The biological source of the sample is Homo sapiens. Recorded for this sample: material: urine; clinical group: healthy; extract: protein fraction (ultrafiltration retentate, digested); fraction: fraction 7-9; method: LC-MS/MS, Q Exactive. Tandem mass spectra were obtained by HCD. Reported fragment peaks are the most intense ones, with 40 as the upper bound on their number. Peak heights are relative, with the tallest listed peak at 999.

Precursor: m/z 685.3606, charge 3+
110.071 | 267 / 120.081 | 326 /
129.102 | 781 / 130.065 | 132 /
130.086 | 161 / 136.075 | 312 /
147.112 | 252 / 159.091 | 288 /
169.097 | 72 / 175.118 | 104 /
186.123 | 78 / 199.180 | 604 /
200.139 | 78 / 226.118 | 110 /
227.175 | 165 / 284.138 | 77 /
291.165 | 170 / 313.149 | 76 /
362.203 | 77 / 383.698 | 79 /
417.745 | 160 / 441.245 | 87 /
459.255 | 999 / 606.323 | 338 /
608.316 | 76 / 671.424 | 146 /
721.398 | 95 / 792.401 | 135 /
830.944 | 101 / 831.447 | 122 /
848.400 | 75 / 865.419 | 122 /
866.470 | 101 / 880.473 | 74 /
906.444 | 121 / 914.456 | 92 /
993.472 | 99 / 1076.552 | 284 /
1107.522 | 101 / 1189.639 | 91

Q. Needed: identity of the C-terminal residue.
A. The residue is lysine (K).

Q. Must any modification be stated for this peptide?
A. No, nothing to report.

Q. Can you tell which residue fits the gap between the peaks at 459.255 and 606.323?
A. The distance between the peaks is 147.068, which fits the residue mass of phenylalanine (F), 147.068.

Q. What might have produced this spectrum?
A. ILDKLHNLNSNWFPAGSK
Confidence: 90%

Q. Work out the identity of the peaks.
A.
| m/z | ion |
|---|---|
| 110.071 | Imm-H |
| 120.081 | Imm-F |
| 129.102 | y1-H2O |
| 130.086 | y1-NH3 |
| 147.112 | y1 |
| 159.091 | Imm-W |
| 169.097 | int. PA |
| 199.180 | a2 |
| 226.118 | int. PAG |
| 227.175 | b2 |
| 291.165 | y3 |
| 313.149 | int. PAGS |
| 362.203 | y4 |
| 417.745 | b7++ |
| 441.245 | y5-H2O |
| 459.255 | y5 |
| 606.323 | y6 |
| 792.401 | y7 |
| 906.444 | y8 |
| 914.456 | y16++ |
| 993.472 | y9 |
| 1107.522 | y10 |

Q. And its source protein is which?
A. Pancreatic alpha-amylase (AMY2A, P04746), residues 225 to 242 (shared; other genes: 1).